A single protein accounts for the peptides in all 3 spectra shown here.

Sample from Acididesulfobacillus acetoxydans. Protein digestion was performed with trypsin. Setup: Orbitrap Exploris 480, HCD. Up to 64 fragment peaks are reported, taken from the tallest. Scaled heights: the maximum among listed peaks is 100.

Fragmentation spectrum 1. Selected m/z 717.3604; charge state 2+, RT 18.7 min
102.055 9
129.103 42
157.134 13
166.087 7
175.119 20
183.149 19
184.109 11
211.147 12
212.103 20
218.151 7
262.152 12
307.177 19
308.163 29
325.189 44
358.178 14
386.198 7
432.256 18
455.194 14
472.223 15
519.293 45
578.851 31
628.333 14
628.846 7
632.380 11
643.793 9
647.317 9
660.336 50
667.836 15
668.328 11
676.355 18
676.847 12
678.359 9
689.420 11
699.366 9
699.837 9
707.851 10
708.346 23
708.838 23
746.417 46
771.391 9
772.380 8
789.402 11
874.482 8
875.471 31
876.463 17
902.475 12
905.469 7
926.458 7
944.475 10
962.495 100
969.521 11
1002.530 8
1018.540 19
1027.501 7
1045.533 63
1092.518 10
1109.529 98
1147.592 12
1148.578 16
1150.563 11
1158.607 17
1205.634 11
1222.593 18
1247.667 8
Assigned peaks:
* 175.119 = y1 +R
* 262.152 = y2 +S
* 432.256 = y4 +GL
* 519.293 = y5 +S
* 632.380 = y6 +I
* 746.417 = y7 +N
* 875.471 = y8 +E
* 962.495 = y9 +S
* 1109.529 = y10 +M[Oxidation]
* 660.336 = y12++ +PI
* 212.103 = b2 +NP
* 325.189 = b3 +I
* 472.223 = b4 +M[Oxidation]
* 944.475 = y9-H2O
* 1045.533 = y10-CH4SO
* 1092.518 = y10-NH3
* 1158.607 = y11-CH4SO
* 628.333 = y12-CH4SO++
* 307.177 = b3-H2O
* 308.163 = b3-NH3
* 455.194 = b4-NH3
* 184.109 = a2
* 708.346 = p-H2O++
* 708.838 = p-NH3++
* 183.149 = int. PI-CO
* 211.147 = int. PI
* 358.178 = int. PIM[Oxidation]
* 102.055 = Imm-E
Candidates: {"NPIM[Oxidation]SENISGLSR": "99%"}

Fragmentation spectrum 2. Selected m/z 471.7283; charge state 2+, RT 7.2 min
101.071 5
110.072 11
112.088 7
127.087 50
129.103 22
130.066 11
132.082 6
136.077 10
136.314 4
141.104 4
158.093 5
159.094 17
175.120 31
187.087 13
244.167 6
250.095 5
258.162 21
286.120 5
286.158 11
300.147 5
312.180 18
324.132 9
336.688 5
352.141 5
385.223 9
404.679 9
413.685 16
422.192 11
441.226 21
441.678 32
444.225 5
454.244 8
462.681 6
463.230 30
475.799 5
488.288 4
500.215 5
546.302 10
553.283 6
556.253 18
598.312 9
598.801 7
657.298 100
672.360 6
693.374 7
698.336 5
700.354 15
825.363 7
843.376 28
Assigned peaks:
* 175.120 = y1 +R
* 312.180 = y2 +H
* 441.226 = y3 +E
* 556.253 = y4 +D
* 657.298 = y5 +T
* 843.376 = y6 +W
* 422.192 = y6++
* 286.158 = b2 +VW
* 158.093 = y1-NH3
* 825.363 = y6-H2O
* 413.685 = y6-NH3++
* 258.162 = a2
* 110.072 = Imm-H
* 112.088 = Imm-R-NH3
* 159.094 = Imm-W
Candidates: {"VWTDEHR": "99%"}

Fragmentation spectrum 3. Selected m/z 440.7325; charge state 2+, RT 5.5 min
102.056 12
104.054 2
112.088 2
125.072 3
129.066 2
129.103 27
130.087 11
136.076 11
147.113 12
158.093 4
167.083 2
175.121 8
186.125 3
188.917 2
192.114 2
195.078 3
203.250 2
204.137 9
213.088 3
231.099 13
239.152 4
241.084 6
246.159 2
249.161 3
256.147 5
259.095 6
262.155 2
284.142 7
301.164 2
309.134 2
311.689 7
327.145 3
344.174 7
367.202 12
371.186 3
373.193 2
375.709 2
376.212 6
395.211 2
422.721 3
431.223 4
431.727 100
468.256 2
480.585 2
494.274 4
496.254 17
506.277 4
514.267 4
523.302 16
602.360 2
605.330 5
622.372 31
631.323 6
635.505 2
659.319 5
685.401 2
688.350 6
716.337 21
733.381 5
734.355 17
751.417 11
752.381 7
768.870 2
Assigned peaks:
* 147.113 = y1 +K
* 204.137 = y2 +G
* 367.202 = y3 +Y
* 523.302 = y4 +R
* 262.155 = y4++
* 622.372 = y5 +V
* 311.689 = y5++
* 751.417 = y6 +E
* 376.212 = y6++
* 259.095 = b2 +EE
* 514.267 = b4 +VR
* 734.355 = b6 +YG
* 129.103 = y1-H2O
* 130.087 = y1-NH3
* 186.125 = y2-H2O
* 506.277 = y4-NH3
* 241.084 = b2-H2O
* 496.254 = b4-H2O
* 659.319 = b5-H2O
* 716.337 = b6-H2O
* 102.056 = a1
* 231.099 = a2
* 431.727 = p-H2O++
* 112.088 = Imm-R-NH3
* 136.076 = Imm-Y
Candidates: {"EEVRYGK": "99%"}

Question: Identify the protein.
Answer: Adenylosuccinate lyase (DEACI_1631, A0A8S0W2T4).

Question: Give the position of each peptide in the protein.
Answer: VWTDEHR (13-19), EEVRYGK (173-179), NPIMSENISGLSR (270-282).

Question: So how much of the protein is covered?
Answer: Sequence coverage is 6% (27 of 432 residues).